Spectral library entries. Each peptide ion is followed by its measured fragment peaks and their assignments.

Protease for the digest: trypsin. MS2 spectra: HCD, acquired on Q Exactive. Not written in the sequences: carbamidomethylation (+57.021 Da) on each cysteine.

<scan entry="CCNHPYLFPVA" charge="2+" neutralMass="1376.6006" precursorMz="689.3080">
<ms2>
  <peak peak_mz="110.072" intensity="20" ion="Imm-H"/>
  <peak peak_mz="120.081" intensity="52" ion="Imm-F"/>
  <peak peak_mz="130.065" intensity="14"/>
  <peak peak_mz="130.087" intensity="6"/>
  <peak peak_mz="136.076" intensity="15" ion="Imm-Y"/>
  <peak peak_mz="141.103" intensity="6"/>
  <peak peak_mz="147.113" intensity="7"/>
  <peak peak_mz="159.092" intensity="68"/>
  <peak peak_mz="169.134" intensity="72"/>
  <peak peak_mz="175.119" intensity="15"/>
  <peak peak_mz="185.165" intensity="46"/>
  <peak peak_mz="189.123" intensity="11" ion="y2"/>
  <peak peak_mz="197.129" intensity="75"/>
  <peak peak_mz="213.160" intensity="16"/>
  <peak peak_mz="245.129" intensity="8"/>
  <peak peak_mz="272.174" intensity="7"/>
  <peak peak_mz="286.177" intensity="77" ion="y3"/>
  <peak peak_mz="302.115" intensity="7"/>
  <peak peak_mz="312.169" intensity="7"/>
  <peak peak_mz="329.194" intensity="48"/>
  <peak peak_mz="341.187" intensity="6"/>
  <peak peak_mz="374.208" intensity="5" ion="internal PYL"/>
  <peak peak_mz="402.653" intensity="12"/>
  <peak peak_mz="416.648" intensity="15" ion="b6^2"/>
  <peak peak_mz="417.154" intensity="7"/>
  <peak peak_mz="433.247" intensity="7" ion="y4"/>
  <peak peak_mz="458.238" intensity="9"/>
  <peak peak_mz="459.186" intensity="13"/>
  <peak peak_mz="465.176" intensity="7"/>
  <peak peak_mz="473.189" intensity="25" ion="b7^2"/>
  <peak peak_mz="521.717" intensity="13"/>
  <peak peak_mz="529.273" intensity="20" ion="y9^2"/>
  <peak peak_mz="530.277" intensity="22"/>
  <peak peak_mz="532.727" intensity="19"/>
  <peak peak_mz="544.175" intensity="17" ion="a4"/>
  <peak peak_mz="546.722" intensity="9" ion="b8^2"/>
  <peak peak_mz="572.170" intensity="31" ion="b4"/>
  <peak peak_mz="573.756" intensity="6"/>
  <peak peak_mz="574.254" intensity="7"/>
  <peak peak_mz="574.347" intensity="8"/>
  <peak peak_mz="574.836" intensity="50"/>
  <peak peak_mz="595.249" intensity="7" ion="b9^2"/>
  <peak peak_mz="669.225" intensity="6" ion="b5"/>
  <peak peak_mz="676.341" intensity="22"/>
  <peak peak_mz="677.344" intensity="34"/>
  <peak peak_mz="747.377" intensity="7"/>
  <peak peak_mz="748.381" intensity="16"/>
  <peak peak_mz="804.294" intensity="7" ion="a6"/>
  <peak peak_mz="832.289" intensity="20" ion="b6"/>
  <peak peak_mz="840.433" intensity="6"/>
  <peak peak_mz="861.425" intensity="10"/>
  <peak peak_mz="862.426" intensity="25"/>
  <peak peak_mz="917.378" intensity="19" ion="a7"/>
  <peak peak_mz="928.347" intensity="6" ion="b7-17"/>
  <peak peak_mz="945.371" intensity="53" ion="b7"/>
  <peak peak_mz="976.446" intensity="9"/>
  <peak peak_mz="977.451" intensity="31"/>
  <peak peak_mz="978.453" intensity="39"/>
  <peak peak_mz="1064.444" intensity="26" ion="a8"/>
  <peak peak_mz="1075.409" intensity="10" ion="b8-17"/>
  <peak peak_mz="1092.441" intensity="100" ion="b8"/>
  <peak peak_mz="1147.506" intensity="6"/>
  <peak peak_mz="1163.531" intensity="23"/>
  <peak peak_mz="1164.534" intensity="53"/>
</ms2>
</scan>
Reliability: secure, 99%